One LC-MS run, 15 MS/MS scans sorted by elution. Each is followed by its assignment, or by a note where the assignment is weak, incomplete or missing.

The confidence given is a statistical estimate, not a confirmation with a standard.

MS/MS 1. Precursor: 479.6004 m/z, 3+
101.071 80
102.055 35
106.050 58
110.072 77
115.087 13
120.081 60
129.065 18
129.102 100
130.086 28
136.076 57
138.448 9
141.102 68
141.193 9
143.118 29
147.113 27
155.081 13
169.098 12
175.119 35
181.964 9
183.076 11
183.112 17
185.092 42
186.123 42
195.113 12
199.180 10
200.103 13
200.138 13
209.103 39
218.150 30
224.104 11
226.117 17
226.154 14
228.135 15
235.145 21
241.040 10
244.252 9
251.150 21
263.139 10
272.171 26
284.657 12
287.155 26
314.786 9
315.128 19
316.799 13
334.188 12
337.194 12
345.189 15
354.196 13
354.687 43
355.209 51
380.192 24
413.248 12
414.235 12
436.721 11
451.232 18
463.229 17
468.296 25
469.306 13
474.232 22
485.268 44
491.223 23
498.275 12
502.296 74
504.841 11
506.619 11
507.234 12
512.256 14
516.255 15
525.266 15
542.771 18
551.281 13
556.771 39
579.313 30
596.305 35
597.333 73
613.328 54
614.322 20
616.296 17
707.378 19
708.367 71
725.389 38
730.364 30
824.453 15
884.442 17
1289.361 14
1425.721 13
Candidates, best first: {"[+57.0215]-KLDAQVQELHAK": "more likely than not"}
Annotated peaks: y(1) = 147.113; y(2) = 218.150; y(3) = 355.209; y(4) = 468.296; y(5) = 597.333; y(6) = 725.389; y(7) = 824.453; b(1) = 186.123; b(3) = 414.235; b(4) = 485.268; b(5) = 613.328; y(1)-H2O = 129.102; y(1)-NH3 = 130.086; y(2)-H2O = 200.138; y(3)-H2O = 337.194; y(6)-H2O = 707.378; y(6)-NH3 = 708.367; y(6)-H2O^2 = 354.196; y(6)-NH3^2 = 354.687; b(2)-H2O^2 = 141.102; b(5)-NH3 = 596.305; DAQ internal = 315.128; ELH internal = 380.192; ELHA internal = 451.232; immonium Q = 101.071; immonium E = 102.055; immonium H = 110.072

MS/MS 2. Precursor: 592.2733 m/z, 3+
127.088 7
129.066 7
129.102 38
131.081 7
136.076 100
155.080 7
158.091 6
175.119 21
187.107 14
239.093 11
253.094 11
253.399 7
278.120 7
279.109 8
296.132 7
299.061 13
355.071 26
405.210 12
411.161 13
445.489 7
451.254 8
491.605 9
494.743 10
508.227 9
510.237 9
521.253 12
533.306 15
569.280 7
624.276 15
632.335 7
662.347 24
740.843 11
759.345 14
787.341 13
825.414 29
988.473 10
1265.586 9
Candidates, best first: {"[+57.0215]-THDVGGYYYEKTER": "more likely than not", "TH[+57.0215]DVGGYYYEKTER": "less likely"}
Localization is not certain.
Annotated peaks for the leading candidate: y(1) = 175.119; y(3) = 405.210; y(4) = 533.306; y(5) = 662.347; y(6) = 825.414; y(7) = 988.473; y(7)^2 = 494.743; y(10) = 1265.586; b(3) = 411.161; b(4) = 510.237; b(6) = 624.276; b(7) = 787.341; y(1)-NH3 = 158.091; a(1) = 131.081; a(7) = 759.345; HD internal = 253.094; immonium Y = 136.076

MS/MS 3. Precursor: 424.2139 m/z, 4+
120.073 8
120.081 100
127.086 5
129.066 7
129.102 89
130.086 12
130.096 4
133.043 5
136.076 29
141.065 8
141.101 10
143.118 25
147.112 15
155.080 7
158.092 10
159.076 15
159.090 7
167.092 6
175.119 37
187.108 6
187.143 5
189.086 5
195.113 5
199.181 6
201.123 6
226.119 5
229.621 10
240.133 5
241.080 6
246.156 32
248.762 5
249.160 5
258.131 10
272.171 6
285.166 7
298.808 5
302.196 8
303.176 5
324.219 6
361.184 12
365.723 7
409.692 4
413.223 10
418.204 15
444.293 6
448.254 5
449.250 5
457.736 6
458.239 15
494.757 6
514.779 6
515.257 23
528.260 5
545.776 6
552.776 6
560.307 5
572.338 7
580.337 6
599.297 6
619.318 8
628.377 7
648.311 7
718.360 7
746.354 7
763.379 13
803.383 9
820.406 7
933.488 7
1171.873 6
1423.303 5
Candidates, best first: {"RQQEGFKGTFPD[+57.0215]AR": "about even", "RQQE[+57.0215]GFKGTFPDAR": "less likely", "RQQEGFK[+57.0215]GTFPDAR": "less likely"}
Localization is not certain.
Annotated peaks for the leading candidate: y(1) = 175.119; y(2) = 246.156; y(3) = 418.204; y(4) = 515.257; y(4)^2 = 258.131; y(6) = 763.379; y(7) = 820.406; b(2) = 285.166; b(3) = 413.223; b(5) = 599.297; b(6) = 746.354; y(1)-NH3 = 158.092; y(7)-NH3 = 803.383; b(8)-NH3^2 = 457.736; a(6) = 718.360; immonium F = 120.081

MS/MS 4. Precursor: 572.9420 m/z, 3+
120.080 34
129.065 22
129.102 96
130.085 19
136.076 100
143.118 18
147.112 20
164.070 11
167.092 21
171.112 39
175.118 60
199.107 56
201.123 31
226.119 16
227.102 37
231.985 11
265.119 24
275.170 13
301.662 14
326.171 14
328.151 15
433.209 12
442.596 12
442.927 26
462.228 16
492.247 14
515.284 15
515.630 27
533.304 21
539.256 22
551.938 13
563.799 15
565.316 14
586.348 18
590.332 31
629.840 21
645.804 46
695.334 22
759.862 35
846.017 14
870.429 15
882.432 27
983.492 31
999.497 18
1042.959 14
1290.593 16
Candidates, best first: {"TPEVSGYTYEKTE[+57.0215]R": "about even", "TPEVSGYTYE[+57.0215]KTER": "less likely"}
Localization is not certain.
Annotated peaks for the leading candidate: y(1) = 175.118; y(3) = 462.228; y(4) = 590.332; y(6) = 882.432; y(7) = 983.492; y(7)^2 = 492.247; y(10) = 1290.593; y(10)^2 = 645.804; y(11)^2 = 695.334; y(12)^2 = 759.862; y(13)^3 = 539.256; b(2) = 199.107; b(3) = 328.151; y(6)-NH3^2 = 433.209; a(2) = 171.112; PE internal = 227.102; YT internal = 265.119; PEV internal = 326.171; immonium Y = 136.076

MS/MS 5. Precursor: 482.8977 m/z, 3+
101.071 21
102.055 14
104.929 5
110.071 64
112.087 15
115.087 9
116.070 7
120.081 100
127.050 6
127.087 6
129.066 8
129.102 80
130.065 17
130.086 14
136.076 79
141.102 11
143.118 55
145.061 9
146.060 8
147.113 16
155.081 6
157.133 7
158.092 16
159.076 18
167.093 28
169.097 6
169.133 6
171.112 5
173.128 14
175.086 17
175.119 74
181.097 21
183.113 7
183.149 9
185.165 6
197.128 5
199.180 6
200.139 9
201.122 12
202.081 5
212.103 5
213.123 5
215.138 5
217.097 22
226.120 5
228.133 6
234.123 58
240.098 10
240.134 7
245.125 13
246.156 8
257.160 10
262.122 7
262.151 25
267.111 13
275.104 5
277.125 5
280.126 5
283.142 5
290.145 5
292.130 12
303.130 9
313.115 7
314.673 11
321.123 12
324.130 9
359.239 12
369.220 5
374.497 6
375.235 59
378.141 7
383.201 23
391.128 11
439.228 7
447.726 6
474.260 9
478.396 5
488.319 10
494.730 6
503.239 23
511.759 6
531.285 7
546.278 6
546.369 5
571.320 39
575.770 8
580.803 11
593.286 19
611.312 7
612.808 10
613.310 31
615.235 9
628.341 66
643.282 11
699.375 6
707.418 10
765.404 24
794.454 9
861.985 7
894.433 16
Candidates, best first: {"NFYQEHPD[+57.0215]LAR": "more likely than not"}
Annotated peaks: y(1) = 175.119; y(2) = 246.156; y(3) = 359.239; y(4) = 531.285; y(5) = 628.341; y(5)^2 = 314.673; y(6) = 765.404; y(6)^2 = 383.201; y(7) = 894.433; y(7)^2 = 447.726; y(8)^2 = 511.759; y(9)^2 = 593.286; b(2) = 262.122; y(1)-NH3 = 158.092; y(5)-NH3 = 611.312; y(8)-NH3^2 = 503.239; a(2) = 234.123; immonium Q = 101.071; immonium E = 102.055; immonium H = 110.071; immonium R-NH3 = 112.087; immonium F = 120.081; immonium Y = 136.076

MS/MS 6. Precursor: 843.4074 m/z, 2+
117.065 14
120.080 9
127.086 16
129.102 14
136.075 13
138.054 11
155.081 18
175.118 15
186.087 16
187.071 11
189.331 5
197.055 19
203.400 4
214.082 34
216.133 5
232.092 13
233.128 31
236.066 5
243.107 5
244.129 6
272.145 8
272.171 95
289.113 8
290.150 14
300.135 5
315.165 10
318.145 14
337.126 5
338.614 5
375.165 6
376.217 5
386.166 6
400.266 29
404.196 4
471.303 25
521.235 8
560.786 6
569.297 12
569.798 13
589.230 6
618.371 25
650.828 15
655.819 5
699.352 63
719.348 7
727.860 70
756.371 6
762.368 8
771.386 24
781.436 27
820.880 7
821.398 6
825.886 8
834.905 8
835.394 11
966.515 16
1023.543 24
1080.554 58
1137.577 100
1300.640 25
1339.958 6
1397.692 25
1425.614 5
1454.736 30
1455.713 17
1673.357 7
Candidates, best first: {"[+57.0215]-SSGPYGGGGQYFAKPR": "more likely than not"}
Annotated peaks: y(1) = 175.118; y(2) = 272.171; y(3) = 400.266; y(4) = 471.303; y(5) = 618.371; y(6) = 781.436; y(8) = 966.515; y(9) = 1023.543; y(10) = 1080.554; y(11) = 1137.577; y(11)^2 = 569.297; y(12) = 1300.640; y(12)^2 = 650.828; y(13) = 1397.692; y(13)^2 = 699.352; y(14)^2 = 727.860; b(2) = 232.092; b(3) = 289.113; b(4) = 386.166; y(14)-NH3^2 = 719.348; y(15)-H2O^2 = 762.368; b(2)-H2O = 214.082; a(1) = 117.065; GP-CO internal = 127.086; GP internal = 155.081; GQ internal = 186.087; GGQ internal = 243.107; GPY internal = 318.145; GPYG internal = 375.165; immonium F = 120.080; immonium Y = 136.075; y(11)^2 M+1 = 569.798

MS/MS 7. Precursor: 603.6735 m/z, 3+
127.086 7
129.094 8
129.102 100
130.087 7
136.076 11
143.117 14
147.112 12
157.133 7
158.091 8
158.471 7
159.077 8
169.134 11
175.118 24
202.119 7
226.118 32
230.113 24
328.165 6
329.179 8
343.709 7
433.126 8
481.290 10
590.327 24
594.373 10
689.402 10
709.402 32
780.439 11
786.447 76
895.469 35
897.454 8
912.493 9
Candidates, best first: {"[+57.0215]-RAPVIDADKPVSSQLR": "more likely than not"}
Annotated peaks: y(1) = 175.118; y(5) = 590.327; y(6) = 689.402; y(7) = 786.447; b(4) = 481.290; b(5) = 594.373; b(6) = 709.402; b(7) = 780.439; b(8) = 895.469; y(1)-NH3 = 158.091

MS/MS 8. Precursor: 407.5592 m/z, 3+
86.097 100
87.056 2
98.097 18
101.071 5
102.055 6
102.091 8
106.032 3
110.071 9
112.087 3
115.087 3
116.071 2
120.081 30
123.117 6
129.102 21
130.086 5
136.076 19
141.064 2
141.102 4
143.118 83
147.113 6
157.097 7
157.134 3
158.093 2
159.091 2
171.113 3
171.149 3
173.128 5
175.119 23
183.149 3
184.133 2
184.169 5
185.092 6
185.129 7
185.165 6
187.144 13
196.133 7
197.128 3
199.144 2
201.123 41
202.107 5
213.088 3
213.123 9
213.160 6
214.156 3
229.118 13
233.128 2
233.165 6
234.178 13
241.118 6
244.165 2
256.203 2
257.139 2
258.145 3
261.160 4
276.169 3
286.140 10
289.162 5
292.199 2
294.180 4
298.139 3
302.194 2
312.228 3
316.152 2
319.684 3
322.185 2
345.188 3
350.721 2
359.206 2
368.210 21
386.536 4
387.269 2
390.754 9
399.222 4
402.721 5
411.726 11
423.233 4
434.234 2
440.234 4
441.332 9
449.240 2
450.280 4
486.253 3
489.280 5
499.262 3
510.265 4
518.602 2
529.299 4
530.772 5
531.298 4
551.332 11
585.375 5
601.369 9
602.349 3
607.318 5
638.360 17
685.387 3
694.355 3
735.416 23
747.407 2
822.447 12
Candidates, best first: {"[+57.0215]-IDISPSTFRK": "more likely than not", "ID[+57.0215]ISPSTFRK": "less likely"}
Localization is not certain.
Annotated peaks for the leading candidate: y(1) = 147.113; y(3) = 450.280; y(4) = 551.332; y(4)^2 = 276.169; y(5) = 638.360; y(5)^2 = 319.684; y(6) = 735.416; y(6)^2 = 368.210; y(7) = 822.447; y(7)^2 = 411.726; b(1) = 171.113; b(2) = 286.140; b(3) = 399.222; b(4) = 486.253; y(1)-H2O = 129.102; y(1)-NH3 = 130.086; y(6)-H2O^2 = 359.206; y(7)-H2O^2 = 402.721; a(1) = 143.118; a(2) = 258.145; SP-CO internal = 157.097; IS-CO internal = 173.128; SP internal = 185.092; IS internal = 201.123; DI internal = 229.118; DIS-H2O internal = 298.139; DIS internal = 316.152; immonium L/I = 86.097; immonium R-NH3 = 112.087; immonium F = 120.081

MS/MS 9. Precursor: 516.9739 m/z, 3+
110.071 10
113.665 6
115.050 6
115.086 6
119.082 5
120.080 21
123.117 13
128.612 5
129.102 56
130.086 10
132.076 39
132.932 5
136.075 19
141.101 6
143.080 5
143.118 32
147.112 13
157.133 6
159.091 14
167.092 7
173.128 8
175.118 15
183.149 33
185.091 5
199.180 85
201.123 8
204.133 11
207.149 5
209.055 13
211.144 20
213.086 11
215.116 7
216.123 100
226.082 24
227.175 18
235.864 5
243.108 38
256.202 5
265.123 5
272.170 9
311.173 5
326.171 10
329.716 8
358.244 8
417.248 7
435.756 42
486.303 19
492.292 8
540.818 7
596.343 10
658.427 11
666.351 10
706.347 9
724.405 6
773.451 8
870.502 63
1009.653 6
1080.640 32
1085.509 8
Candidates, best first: {"LINQPLPDLK[+57.0215]NVK": "about even"}
Annotated peaks: y(1) = 147.112; y(5) = 658.427; y(5)^2 = 329.716; y(6) = 773.451; y(7) = 870.502; y(7)^2 = 435.756; y(8)^2 = 492.292; y(9) = 1080.640; y(9)^2 = 540.818; b(2) = 227.175; y(1)-H2O = 129.102; y(1)-NH3 = 130.086; y(10)-NH3^2 = 596.343; a(2) = 199.180; LPD internal = 326.171

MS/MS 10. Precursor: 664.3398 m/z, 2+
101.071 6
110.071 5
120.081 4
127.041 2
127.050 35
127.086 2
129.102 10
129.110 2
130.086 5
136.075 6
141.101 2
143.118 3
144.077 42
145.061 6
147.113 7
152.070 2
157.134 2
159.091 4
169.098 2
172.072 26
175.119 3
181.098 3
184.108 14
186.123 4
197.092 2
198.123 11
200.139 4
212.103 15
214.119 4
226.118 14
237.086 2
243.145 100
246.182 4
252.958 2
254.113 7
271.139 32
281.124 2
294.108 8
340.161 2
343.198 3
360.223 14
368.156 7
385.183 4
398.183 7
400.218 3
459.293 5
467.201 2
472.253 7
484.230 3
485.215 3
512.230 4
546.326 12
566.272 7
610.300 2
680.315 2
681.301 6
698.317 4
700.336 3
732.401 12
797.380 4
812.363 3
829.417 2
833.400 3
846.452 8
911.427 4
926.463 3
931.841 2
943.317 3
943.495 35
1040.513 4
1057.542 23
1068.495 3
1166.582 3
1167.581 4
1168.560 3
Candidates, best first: {"[+57.0215]-NVNPNWSVNVK": "highly likely"}
Annotated peaks: y(1) = 147.113; y(2) = 246.182; y(3) = 360.223; y(4) = 459.293; y(5) = 546.326; y(6) = 732.401; y(7) = 846.452; y(8) = 943.495; y(8)^2 = 472.253; y(9) = 1057.542; b(1) = 172.072; b(2) = 271.139; b(3) = 385.183; y(1)-H2O = 129.102; y(1)-NH3 = 130.086; y(3)-NH3 = 343.198; y(7)-NH3 = 829.417; y(8)-NH3 = 926.463; y(9)-NH3 = 1040.513; b(2)-NH3 = 254.113; b(3)-NH3 = 368.156; a(1) = 144.077; a(2) = 243.145; NP-CO internal = 184.108; VN-CO internal = 186.123; NP internal = 212.103; VN internal = 214.119; PNW internal = 398.183; SVNV internal = 400.218; PNWS internal = 485.215; immonium W = 159.091

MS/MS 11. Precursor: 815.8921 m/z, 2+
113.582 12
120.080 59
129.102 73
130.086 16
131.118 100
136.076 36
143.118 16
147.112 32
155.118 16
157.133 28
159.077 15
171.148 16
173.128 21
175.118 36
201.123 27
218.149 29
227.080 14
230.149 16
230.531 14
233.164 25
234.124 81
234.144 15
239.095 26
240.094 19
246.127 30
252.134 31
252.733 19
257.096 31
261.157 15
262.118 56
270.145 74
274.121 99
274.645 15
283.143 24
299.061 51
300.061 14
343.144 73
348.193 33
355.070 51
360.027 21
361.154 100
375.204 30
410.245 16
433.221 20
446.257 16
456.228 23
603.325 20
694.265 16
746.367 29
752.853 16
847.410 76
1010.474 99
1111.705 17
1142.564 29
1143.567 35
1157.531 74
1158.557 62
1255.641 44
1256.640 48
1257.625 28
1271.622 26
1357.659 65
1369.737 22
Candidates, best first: {"LC[+57.0215]SLFYTNE[+57.0215]EVAK": "more likely than not", "LC[+57.0215]SLFYTNEE[+57.0215]VAK": "less likely"}
Localization is not certain.
Annotated peaks for the leading candidate: y(1) = 147.112; y(2) = 218.149; y(4) = 446.257; y(6) = 746.367; y(7) = 847.410; y(8) = 1010.474; y(9) = 1157.531; y(11) = 1357.659; b(2) = 274.121; b(3) = 361.154; y(1)-H2O = 129.102; y(1)-NH3 = 130.086; y(2)-NH3 = 201.123; b(3)-H2O = 343.144; b(4)-H2O = 456.228; a(2) = 246.127; SLF internal = 348.193; immonium F = 120.080; immonium Y = 136.076

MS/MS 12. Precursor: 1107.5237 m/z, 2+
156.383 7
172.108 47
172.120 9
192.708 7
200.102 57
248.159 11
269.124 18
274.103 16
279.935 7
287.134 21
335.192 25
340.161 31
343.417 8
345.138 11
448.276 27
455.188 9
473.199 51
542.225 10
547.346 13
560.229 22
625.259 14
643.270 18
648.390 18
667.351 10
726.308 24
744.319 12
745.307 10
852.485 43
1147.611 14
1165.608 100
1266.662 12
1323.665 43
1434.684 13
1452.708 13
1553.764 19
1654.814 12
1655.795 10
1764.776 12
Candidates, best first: {"[+57.0215]-AASADSTTEGTPTDGFTVLSTK": "more likely than not"}
Annotated peaks: y(2) = 248.159; y(3) = 335.192; y(4) = 448.276; y(5) = 547.346; y(6) = 648.390; y(8) = 852.485; y(11) = 1165.608; y(12) = 1266.662; y(13) = 1323.665; y(14) = 1452.708; y(15) = 1553.764; y(16) = 1654.814; b(2) = 200.102; b(3) = 287.134; b(5) = 473.199; b(6) = 560.229; b(3)-H2O = 269.124; b(4)-H2O = 340.161; b(5)-H2O = 455.188; b(6)-H2O = 542.225; b(7)-H2O = 643.270; b(8)-H2O = 744.319; a(2) = 172.108; SAD internal = 274.103; ASAD internal = 345.138

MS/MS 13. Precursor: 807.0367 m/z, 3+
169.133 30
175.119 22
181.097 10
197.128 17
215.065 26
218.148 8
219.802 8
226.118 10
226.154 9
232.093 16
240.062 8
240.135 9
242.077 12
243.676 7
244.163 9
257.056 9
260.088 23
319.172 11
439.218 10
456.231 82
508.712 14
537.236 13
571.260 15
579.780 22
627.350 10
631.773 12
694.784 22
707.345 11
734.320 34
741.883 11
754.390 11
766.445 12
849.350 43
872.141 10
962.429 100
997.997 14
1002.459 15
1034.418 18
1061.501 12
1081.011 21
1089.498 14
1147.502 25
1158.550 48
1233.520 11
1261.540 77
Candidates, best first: {"[+57.0215]-DSFDDRGPSLNPVLDYDHGSR": "about even", "D[+57.0215]SFDDRGPSLNPVLDYDHGSR": "less likely"}
Localization is not certain.
Annotated peaks for the leading candidate: y(1) = 175.119; y(3) = 319.172; y(4) = 456.231; y(5) = 571.260; y(6) = 734.320; y(7) = 849.350; y(8) = 962.429; y(9) = 1061.501; y(10) = 1158.550; y(10)^2 = 579.780; b(2) = 260.088; b(9) = 1034.418; b(10) = 1147.502; b(11) = 1261.540; b(2)-H2O = 242.077; b(9)-H2O^2 = 508.712; a(2) = 232.093; PV-CO internal = 169.133; PV internal = 197.128

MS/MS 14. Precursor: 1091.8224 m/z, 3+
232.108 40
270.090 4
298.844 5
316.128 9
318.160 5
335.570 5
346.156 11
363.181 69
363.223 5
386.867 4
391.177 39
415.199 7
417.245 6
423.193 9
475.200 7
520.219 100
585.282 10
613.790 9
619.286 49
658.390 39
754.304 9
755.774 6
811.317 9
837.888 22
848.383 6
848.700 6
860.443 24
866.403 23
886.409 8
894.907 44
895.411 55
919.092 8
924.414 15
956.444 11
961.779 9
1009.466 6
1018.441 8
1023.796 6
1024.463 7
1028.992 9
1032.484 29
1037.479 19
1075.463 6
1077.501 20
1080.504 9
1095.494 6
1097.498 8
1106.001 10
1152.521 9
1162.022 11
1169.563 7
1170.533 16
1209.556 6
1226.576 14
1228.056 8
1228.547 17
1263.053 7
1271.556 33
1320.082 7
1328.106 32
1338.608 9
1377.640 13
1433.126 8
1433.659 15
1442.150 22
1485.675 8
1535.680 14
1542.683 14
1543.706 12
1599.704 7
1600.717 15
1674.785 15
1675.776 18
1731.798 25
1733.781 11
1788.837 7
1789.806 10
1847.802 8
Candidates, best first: not identified

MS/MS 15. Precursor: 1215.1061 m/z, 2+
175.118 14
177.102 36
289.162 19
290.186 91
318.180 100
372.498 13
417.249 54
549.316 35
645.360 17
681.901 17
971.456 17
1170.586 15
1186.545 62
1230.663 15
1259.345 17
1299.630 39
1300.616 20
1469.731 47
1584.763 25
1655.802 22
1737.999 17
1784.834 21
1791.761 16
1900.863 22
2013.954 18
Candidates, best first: {"[+57.0215]-FLVLDEADGLLSQGYSDFINR": "more likely than not"}
Annotated peaks: y(1) = 175.118; y(2) = 289.162; y(4) = 549.316; y(8) = 971.456; y(10) = 1186.545; y(11) = 1299.630; y(13) = 1469.731; y(14) = 1584.763; y(15) = 1655.802; y(16) = 1784.834; b(2) = 318.180; b(3) = 417.249; b(5) = 645.360; a(1) = 177.102; a(2) = 290.186

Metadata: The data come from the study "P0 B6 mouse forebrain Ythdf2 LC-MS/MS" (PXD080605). Sample source (organism): Mus musculus. The sample: strain: C57BL/6; material: forebrain; time: postnatal day 0; genotype: Mettl14 conditional knockout (Nestin-Cre); treatment: Ythdf2 antibody pull-down; extract: co-immunoprecipitation, in-gel digest. Digest: trypsin. The fragmentation method was HCD, and the measurements were made on Q Exactive Plus.